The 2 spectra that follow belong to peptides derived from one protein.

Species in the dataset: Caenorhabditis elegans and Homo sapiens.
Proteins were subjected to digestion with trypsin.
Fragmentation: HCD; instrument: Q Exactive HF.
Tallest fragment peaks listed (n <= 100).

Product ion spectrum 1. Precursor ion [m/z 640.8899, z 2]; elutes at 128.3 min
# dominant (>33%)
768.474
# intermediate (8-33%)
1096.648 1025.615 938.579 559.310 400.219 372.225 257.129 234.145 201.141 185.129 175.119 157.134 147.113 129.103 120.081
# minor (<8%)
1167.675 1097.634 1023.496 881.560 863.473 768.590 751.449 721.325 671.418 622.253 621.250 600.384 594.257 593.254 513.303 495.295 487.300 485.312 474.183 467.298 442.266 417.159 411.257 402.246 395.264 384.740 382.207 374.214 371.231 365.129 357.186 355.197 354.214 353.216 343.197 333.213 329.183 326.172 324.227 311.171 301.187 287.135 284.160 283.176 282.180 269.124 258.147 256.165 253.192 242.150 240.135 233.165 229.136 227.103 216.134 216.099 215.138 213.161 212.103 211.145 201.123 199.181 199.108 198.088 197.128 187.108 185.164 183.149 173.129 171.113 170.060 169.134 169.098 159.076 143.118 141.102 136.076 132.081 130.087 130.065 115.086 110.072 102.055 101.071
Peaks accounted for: 175.12 [y1+] | 374.21 [y3+] | 487.30 [y4+] | 600.38 [y5+] | 671.42 [y6+] | 768.47 [y7+] | 384.74 [y7++] | 881.56 [y8+] | 938.58 [y9+] | 1025.62 [y10+] | 1096.65 [y11+] | 1167.68 [y12+] | 185.13 [b2+] | 256.17 [b3+] | 343.20 [b4+] | 400.22 [b5+] | 513.30 [b6+] | 357.19 [y3-NH3+] | 751.45 [y7-NH3+] | 382.21 [b5-H2O+] | 495.30 [b6-H2O+] | 157.13 [a2+] | 372.23 [a5+] | 485.31 [a6+] | 141.10 [PA-CO internal] | 143.12 [GI-CO internal] | 159.08 [AS internal] | 169.10 [PA internal] | 171.11 [GI internal] | 183.15 [IP-CO internal] | 198.09 [ASG-H2O internal] | 211.15 [IP internal] | 216.10 [ASG internal] | 240.14 [SGI-H2O internal] | 242.15 [LQ internal] | 258.15 [SGI internal] | 282.18 [IPA internal] | 287.14 [AASG internal] | 329.18 [ASGI internal] | 355.20 [SGIP internal] | 395.26 [IPAL internal] | 101.07 [immonium Q]
Likeliest peptide: IAASGIPALLQAR (prob. 0.99)

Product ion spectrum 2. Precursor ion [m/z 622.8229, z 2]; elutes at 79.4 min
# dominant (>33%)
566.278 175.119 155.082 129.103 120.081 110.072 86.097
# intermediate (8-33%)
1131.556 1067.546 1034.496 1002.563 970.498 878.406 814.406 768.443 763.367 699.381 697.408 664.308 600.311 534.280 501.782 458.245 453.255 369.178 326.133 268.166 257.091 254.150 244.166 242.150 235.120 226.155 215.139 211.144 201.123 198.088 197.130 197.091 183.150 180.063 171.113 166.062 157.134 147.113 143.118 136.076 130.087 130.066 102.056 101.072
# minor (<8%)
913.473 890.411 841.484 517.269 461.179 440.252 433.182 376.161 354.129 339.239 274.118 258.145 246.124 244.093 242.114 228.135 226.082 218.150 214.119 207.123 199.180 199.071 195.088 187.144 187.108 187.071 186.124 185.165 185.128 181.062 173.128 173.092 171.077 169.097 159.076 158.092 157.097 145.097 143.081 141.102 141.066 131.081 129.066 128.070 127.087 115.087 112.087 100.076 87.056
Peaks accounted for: 175.12 [y1+] | 517.27 [y4+] | 664.31 [y5+] | 878.41 [y7+] | 1034.50 [y9+] | 1131.56 [y10+] | 566.28 [y10++] | 211.14 [b2+] | 268.17 [b3+] | 158.09 [y1-NH3+] | 600.31 [y5-CH4SO+] | 699.38 [y6-CH4SO+] | 814.41 [y7-CH4SO+] | 913.47 [y8-CH4SO+] | 970.50 [y9-CH4SO+] | 1067.55 [y10-CH4SO+] | 534.28 [y10-CH4SO++] | 183.15 [a2+] | 254.15 [PGV internal] | 369.18 [PGVD internal] | 86.10 [immonium L/I] | 87.06 [immonium N] | 102.06 [immonium E] | 112.09 [immonium R-NH3]
Likeliest peptide: IPGVDVM[+15.9949]NVER (prob. 0.99)

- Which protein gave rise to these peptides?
  Large ribosomal subunit protein uL4 (rpl-4, O02056, Caenorhabditis elegans).

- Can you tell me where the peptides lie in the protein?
  IAASGIPALLQAR (127-139), IPGVDVMNVER (223-233).

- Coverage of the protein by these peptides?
  7%, that is 24 of 345 residues.